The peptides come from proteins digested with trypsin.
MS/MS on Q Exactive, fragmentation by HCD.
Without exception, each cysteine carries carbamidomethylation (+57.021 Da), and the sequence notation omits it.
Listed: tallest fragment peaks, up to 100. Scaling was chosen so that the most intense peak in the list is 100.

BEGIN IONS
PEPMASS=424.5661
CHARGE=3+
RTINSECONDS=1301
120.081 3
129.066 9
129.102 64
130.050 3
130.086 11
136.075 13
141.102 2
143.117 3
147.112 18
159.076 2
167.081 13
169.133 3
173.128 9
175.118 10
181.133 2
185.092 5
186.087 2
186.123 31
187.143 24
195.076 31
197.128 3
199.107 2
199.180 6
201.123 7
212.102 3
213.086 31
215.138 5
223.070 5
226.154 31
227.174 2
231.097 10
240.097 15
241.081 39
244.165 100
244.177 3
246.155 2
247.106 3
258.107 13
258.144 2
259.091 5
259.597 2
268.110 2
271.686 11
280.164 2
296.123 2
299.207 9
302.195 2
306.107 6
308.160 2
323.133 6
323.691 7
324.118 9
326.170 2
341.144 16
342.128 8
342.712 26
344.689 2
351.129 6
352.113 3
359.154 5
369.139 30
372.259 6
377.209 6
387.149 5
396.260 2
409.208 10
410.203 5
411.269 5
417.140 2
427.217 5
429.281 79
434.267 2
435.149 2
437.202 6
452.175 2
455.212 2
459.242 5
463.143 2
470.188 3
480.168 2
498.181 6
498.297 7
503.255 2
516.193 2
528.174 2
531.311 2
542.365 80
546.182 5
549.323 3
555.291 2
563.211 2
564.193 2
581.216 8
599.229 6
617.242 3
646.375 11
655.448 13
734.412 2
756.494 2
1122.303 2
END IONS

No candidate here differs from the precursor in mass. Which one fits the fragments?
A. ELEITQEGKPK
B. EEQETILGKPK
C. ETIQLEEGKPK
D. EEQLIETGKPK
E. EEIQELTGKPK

EEQETILGKPK, listed as B.

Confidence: confident
Explained peaks: y2 (244.165), y5 (542.365), y4 (429.281), y1-H2O (129.102), b2-H2O (241.081), y2-H2O (226.154), internal GK (186.123), b3-H2O (369.139), internal TI-CO (187.143), y1 (147.112), internal EQ-H2O (240.097), internal EQ (258.107), y6 (655.448), y1-NH3 (130.086), y5++ (271.686), a2 (231.097), internal LGK (299.207), y9-H2O++ (498.297), y3 (372.259), b5-H2O (599.229), internal IL-CO (199.180), b4-H2O (498.181), internal TI (215.138), y4-H2O (411.269), b2 (259.091), a3 (359.154), b3 (387.149), internal TI-H2O (197.128), b5 (617.242), y7 (756.494), b4 (516.193), y8-H2O++ (434.267), internal LGKP (396.260), internal IL (227.174)